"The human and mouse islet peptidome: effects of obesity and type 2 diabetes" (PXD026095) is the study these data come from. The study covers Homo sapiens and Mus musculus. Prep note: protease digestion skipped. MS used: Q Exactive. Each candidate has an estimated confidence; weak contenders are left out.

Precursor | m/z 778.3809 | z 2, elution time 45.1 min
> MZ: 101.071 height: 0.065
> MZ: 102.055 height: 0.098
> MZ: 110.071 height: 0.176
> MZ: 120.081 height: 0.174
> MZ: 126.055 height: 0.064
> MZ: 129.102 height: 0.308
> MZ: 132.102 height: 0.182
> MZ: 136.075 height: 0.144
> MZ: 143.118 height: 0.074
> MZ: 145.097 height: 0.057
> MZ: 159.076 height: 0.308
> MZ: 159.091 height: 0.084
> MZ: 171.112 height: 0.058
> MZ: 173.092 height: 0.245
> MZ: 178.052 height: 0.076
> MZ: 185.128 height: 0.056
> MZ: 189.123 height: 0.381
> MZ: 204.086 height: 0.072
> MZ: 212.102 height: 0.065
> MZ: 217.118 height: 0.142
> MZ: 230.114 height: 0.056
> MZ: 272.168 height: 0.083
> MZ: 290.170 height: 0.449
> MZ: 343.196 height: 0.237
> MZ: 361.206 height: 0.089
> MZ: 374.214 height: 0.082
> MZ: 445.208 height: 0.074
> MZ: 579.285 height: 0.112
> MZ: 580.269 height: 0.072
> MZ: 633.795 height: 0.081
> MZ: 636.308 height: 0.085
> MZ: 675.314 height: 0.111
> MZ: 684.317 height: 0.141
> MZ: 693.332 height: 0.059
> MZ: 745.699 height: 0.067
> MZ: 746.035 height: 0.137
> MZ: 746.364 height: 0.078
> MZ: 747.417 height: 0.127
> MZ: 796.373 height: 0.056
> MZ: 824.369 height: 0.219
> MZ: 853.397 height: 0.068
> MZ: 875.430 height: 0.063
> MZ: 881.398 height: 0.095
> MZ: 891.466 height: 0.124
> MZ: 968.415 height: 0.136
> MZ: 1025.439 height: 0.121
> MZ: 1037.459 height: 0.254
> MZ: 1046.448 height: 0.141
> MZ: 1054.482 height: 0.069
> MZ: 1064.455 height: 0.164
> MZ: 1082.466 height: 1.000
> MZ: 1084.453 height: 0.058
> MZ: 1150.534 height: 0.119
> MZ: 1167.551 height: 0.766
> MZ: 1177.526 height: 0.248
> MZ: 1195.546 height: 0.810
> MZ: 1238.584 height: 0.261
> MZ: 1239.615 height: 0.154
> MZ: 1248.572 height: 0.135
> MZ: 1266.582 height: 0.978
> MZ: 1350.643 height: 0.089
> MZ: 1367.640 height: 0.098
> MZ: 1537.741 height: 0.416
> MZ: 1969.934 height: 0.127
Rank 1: STSFRGGMGSGGLATGI (very strong, 99%)
Mods: none
Formula: C64H106N20O23S
Mass error: +0.8 ppm
Matched intensity: 70%
Cleavages seen: 12 of 16
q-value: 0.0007
Protein: Keratin, type I cytoskeletal 18 (KRT18, P05783)
Precursor neutral mass: 1554.747 Da
What each peak is:
imm. F	120.081
y1+	132.102
internal AT-CO	145.097
internal TG	159.076
y2-H2O+	171.112
internal AT	173.092
internal LA	185.128
y2+	189.123
internal ATG-H2O	212.102
internal ATG	230.114
y3+	290.170
y4-H2O+	343.196
y4+	361.206
b5+	579.285
b14++	633.795
b6+	636.308
b7-H2O+	675.314
b15++	684.317
b7+	693.332
a8+	796.373
b8+	824.369
a9+	853.397
b9+	881.398
b10+	968.415
b11+	1025.439
b12-H2O+	1064.455
b12+	1082.466
a13+	1167.551
b13-H2O+	1177.526
b13+	1195.546
a14+	1238.584
b14-H2O+	1248.572
b14+	1266.582
y15-NH3+	1350.643
b15+	1367.640